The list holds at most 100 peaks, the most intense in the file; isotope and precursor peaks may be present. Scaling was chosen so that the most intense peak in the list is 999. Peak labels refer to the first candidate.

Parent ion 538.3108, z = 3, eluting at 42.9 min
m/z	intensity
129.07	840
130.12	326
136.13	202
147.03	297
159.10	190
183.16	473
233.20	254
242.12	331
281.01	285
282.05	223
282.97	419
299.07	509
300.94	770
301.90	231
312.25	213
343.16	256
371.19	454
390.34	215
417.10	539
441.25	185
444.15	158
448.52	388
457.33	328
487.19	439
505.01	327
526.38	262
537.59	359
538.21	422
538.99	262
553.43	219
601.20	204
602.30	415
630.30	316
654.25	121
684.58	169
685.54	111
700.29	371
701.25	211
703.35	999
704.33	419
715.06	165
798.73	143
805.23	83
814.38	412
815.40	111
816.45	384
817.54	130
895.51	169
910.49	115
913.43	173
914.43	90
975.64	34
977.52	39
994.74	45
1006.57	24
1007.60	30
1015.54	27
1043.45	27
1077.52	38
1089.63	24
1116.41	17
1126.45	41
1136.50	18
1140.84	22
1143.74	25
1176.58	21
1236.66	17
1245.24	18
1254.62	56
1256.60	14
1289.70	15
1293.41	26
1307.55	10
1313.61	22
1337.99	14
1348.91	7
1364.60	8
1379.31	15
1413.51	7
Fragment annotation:
  147.03 y1 +K
  487.19 y4 +VQI
  602.30 y5 +D
  703.35 y6 +T
  816.45 y7 +L
  913.43 y8 +P
  457.33 y8 2+
  1143.74 y10 +TE
  242.12 b2 +LK
  371.19 b3 +E
  700.29 b6 +VTE
  910.49 b8 +PL
  1126.45 b10 +TD
  129.07 y1-H2O
  895.51 y8-H2O
  390.34 b7-H2O 2+
  343.16 a3
  701.25 b6 13C
  704.33 y6 13C
  817.54 y7 13C
  914.43 y8 13C
Putative peptide: LKEVTEPLTDVQIK (confident, 99%)
Molecular formula: C72H125N17O24
Calculated monoisotopic mass: 1611.9083 Da
Mass error: +1.4 ppm
Share of listed intensity explained: 41%
Source protein: Symplekin (sympk, Q7ZYV9)
Species: Xenopus laevis
Precursor neutral mass: 1611.911 Da

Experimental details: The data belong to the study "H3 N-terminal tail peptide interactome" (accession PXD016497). The sample was taken from Xenopus laevis. Experimental condition: material: egg extract; extract: biotinylated H3.3 N-terminal tail peptide pull-down, streptavidin beads. Cleavage enzyme: trypsin. Which instrument and fragmentation? Orbitrap Fusion and HCD. Expect fragment mass errors of up to 0.5 m/z.